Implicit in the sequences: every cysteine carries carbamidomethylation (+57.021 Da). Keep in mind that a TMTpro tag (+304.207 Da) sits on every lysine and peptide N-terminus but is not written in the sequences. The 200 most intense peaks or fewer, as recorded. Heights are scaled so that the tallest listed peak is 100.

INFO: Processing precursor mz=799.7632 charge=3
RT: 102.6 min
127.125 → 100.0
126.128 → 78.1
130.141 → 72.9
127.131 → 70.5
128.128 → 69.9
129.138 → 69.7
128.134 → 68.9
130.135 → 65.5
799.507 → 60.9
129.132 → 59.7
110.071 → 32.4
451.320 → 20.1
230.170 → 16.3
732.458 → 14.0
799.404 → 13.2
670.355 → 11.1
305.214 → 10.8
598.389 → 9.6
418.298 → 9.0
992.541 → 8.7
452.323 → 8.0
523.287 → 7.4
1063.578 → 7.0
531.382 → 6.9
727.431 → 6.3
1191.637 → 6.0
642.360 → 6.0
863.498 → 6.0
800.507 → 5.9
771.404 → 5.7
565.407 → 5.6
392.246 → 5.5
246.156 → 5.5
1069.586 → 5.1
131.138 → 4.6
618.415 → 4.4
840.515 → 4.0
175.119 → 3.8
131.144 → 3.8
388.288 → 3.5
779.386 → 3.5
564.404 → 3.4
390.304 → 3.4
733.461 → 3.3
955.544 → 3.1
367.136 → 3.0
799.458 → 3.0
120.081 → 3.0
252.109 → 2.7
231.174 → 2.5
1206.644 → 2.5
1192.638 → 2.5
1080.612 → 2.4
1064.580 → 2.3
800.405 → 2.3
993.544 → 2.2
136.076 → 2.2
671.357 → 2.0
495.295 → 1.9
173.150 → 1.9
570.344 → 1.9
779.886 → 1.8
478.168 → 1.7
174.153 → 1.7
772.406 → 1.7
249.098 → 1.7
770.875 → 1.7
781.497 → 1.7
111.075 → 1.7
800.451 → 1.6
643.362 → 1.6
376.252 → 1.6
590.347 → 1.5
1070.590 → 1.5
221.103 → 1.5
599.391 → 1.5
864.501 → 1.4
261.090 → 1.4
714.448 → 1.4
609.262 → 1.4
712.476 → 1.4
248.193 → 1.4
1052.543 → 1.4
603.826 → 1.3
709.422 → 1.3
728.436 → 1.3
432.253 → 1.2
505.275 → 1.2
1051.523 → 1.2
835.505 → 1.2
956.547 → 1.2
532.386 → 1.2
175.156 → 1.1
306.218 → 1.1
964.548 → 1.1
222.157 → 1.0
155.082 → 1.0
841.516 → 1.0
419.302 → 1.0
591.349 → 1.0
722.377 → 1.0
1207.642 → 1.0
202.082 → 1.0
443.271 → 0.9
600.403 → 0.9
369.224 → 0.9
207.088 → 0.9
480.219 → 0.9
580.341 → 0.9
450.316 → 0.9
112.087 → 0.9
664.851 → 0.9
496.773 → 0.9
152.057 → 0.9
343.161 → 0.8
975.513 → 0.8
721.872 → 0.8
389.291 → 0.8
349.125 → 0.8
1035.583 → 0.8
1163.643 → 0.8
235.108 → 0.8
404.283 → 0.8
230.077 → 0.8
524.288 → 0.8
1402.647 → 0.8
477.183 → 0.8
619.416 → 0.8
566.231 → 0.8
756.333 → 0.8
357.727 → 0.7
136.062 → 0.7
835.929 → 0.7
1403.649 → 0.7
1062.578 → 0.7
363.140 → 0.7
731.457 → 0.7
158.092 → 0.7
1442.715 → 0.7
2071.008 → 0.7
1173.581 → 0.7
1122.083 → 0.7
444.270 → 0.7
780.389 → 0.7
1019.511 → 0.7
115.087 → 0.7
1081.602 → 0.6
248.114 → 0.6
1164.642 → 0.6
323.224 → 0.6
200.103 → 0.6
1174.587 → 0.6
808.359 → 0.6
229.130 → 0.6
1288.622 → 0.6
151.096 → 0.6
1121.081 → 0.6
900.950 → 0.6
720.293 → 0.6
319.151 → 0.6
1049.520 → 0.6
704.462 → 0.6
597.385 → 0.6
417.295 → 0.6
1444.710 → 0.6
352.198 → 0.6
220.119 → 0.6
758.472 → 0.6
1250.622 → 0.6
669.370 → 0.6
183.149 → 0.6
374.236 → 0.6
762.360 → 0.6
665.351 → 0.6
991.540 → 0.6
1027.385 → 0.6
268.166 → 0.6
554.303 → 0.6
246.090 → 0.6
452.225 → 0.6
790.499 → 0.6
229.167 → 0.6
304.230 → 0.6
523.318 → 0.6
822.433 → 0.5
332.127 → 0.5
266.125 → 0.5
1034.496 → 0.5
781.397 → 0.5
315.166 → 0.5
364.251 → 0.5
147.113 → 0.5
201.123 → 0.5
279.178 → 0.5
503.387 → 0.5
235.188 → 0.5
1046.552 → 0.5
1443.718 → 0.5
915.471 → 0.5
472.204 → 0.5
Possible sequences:
#1 LLSNMEAQHNDLEFK: 99%
Molecular formula: C93[13C]14H171N23[15N]4O32S
Monoisotopic mass: 2396.2655 Da
Precursor mass error: +0.9 ppm
Explained intensity: 78%
Bonds covered: 14 of 14
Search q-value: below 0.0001
From protein: Golgin subfamily A member 4 (GOLGA4, Q13439)
Protein positions: 1917-1931
Protein's organism: Homo sapiens
Order not shown by the fragments: none
Fragment matches:
H immonium: 110.07
H immonium isotope: 111.08
F immonium: 120.08
tag reporter: 126.13
tag reporter: 127.13
tag reporter: 127.13
tag reporter: 128.13
tag reporter: 128.13
tag reporter: 129.13
tag reporter: 129.14
tag reporter: 130.14
tag reporter: 130.14
tag reporter: 131.14
tag reporter: 131.14
int AQ: 200.10
int LS: 201.12
int SN: 202.08
int ND: 230.08
int NM: 246.09
int HN: 252.11
int ME: 261.09
int QH: 266.13
tag ion: 305.21
tag ion isotope: 306.22
int LSN: 315.17
int MEA: 332.13
int NDL: 343.16
int HND: 367.14
a1: 390.30
b1: 418.30
b1 isotope: 419.30
y1: 451.32
y1 isotope: 452.32
int NDLE: 472.20
int HNDL: 480.22
a2: 503.39
b2: 531.38
b2 isotope: 532.39
y2: 598.39
y2 isotope: 599.39
b3-H2O: 600.40
y7(2+): 603.83
b3: 618.42
b3 isotope: 619.42
b9(2+): 664.85
b9(2+) isotope: 665.35
a4: 704.46
y3-H2O: 709.42
b4-H2O: 714.45
b10(2+): 721.87
b10(2+) isotope: 722.38
y3: 727.43
y3 isotope: 728.44
b4: 732.46
b4 isotope: 733.46
b11-NH3(2+): 770.88
b11(2+): 779.39
b11(2+) isotope: 779.89
b11(2+) 2nd isotope: 780.39
a5: 835.51
b12(2+): 835.93
y4: 840.52
y4 isotope: 841.52
b5: 863.50
b5 isotope: 864.50
y5: 955.54
y5 isotope: 956.55
a6: 964.55
b6-NH3: 975.51
b6: 992.54
b6 isotope: 993.54
a7: 1035.58
b7-NH3: 1046.55
b7: 1063.58
b7 isotope: 1064.58
y6: 1069.59
y6 isotope: 1070.59
a8: 1163.64
a8 isotope: 1164.64
b8: 1191.64
b8 isotope: 1192.64
y7: 1206.64
y7 isotope: 1207.64

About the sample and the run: The origin of the sample is Homo sapiens. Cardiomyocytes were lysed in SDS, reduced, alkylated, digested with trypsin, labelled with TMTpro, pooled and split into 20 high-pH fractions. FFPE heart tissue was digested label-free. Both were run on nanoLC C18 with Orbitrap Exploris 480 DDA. Proteins were proteolysed with trypsin. The instrument was Orbitrap Exploris 480, and the fragmentation method was HCD.